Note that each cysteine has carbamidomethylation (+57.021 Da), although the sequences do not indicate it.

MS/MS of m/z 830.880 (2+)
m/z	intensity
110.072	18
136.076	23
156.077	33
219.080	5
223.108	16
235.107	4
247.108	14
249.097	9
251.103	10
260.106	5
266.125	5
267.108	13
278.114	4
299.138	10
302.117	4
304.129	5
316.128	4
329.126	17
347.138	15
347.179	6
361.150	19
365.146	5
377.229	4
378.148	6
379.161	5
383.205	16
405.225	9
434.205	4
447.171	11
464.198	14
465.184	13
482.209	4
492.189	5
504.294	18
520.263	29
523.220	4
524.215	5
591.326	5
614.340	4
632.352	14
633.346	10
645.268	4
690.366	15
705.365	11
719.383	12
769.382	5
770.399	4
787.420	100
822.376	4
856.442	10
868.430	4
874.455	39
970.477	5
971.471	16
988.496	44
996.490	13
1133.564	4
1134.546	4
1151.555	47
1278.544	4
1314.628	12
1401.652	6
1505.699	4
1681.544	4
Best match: AGMSYYNSPGLHVQH
How sure: firm, 99%
Modified residues: none
Molecular formula: C73H105N21O22S
Theoretical neutral mass: 1659.7464 Da
Intensity explained: 72%
Protein: Coiled-coil domain-containing protein 6 (CCDC6, Q16204)
Measured neutral mass: 1659.745 Da
Interpreted peaks:
- 110.072: imm. H
- 136.076: imm. Y
- 156.077: y1
- 219.080: internal MS
- 223.108: internal SY-CO
- 251.103: internal SY
- 260.106: b3
- 266.125: y2-H2O
- 267.108: y2-NH3
- 278.114: internal YN
- 329.126: b4-H2O
- 347.138: b4
- 365.146: internal YNS
- 383.205: y3
- 405.225: internal PGLH
- 492.189: b5-H2O
- 504.294: internal PGLHV
- 520.263: y4
- 632.352: internal PGLHVQ
- 633.346: y5
- 690.366: y6
- 770.399: y7-NH3
- 787.420: y7
- 856.442: y8-H2O
- 874.455: y8
- 970.477: y9-H2O
- 971.471: y9-NH3
- 988.496: y9
- 1151.555: y10
- 1278.544: b12
- 1314.628: y11
- 1401.652: y12

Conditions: Source organism: Homo sapiens. Fragmentation type: HCD.